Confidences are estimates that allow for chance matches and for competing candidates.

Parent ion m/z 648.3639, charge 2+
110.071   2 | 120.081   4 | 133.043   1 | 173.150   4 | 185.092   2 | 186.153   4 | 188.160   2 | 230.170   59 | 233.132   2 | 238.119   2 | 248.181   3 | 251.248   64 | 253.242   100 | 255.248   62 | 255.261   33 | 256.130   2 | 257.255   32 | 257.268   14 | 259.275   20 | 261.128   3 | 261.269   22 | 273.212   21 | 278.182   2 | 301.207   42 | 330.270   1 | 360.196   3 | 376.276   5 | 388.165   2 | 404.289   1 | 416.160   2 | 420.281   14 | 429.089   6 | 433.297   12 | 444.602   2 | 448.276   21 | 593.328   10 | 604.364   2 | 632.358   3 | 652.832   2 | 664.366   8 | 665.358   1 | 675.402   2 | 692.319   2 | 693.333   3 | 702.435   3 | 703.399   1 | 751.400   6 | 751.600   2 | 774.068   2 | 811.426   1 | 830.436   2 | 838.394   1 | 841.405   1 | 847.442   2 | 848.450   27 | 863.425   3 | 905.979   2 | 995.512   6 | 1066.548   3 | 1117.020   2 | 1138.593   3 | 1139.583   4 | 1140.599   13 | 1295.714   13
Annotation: 120.08 -> F immonium, 133.04 -> C(cam) immonium, 230.17 -> tag ion, 238.12 -> internal-PSA-H2O, 256.13 -> internal-PSA, 273.21 -> a1+, 301.21 -> b1+, 376.28 -> y1+, 416.16 -> internal-PSAC[Carbamidomethyl], 420.28 -> a2+, 433.30 -> y2+, 448.28 -> b2+, 593.33 -> y3+, 604.36 -> a4+, 632.36 -> b4+, 664.37 -> y4+, 675.40 -> a5+, 703.40 -> b5+, 751.40 -> y5+, 830.44 -> y6-H2O+, 848.45 -> y6+, 863.43 -> b6+, 995.51 -> y7+, 1295.71 -> parent+
Possible sequences:
#1 [TMT6plex]-AFPSAC[Carbamidomethyl]GK[TMT6plex] (confident)
Modified residues: a TMT 6/10/11-plex tag on the N-terminus, carbamidomethylation on C6 and a TMT 6/10/11-plex tag on K8 | Molecular formula: C52[13C]8H96N12[15N]2O15S | Intensity explained: 38% | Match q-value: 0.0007 | Taxon: Cyprinodon variegatus | Observed mass: 1294.713 Da | Peptide ends: one end was not made by the enzyme | Order not fixed by the main ion series: none

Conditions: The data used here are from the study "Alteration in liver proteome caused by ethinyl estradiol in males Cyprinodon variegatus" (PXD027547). Sample origin: Cyprinodon variegatus. Experimental condition: run type: fraction series; material: liver; sex: male; TMT mix: 5 ethinyl estradiol 100 ng/L pools and 5 solvent control (DMSO) pools; time: 7 days exposure. The sample was digested using trypsin. The instrument was LTQ Orbitrap Elite.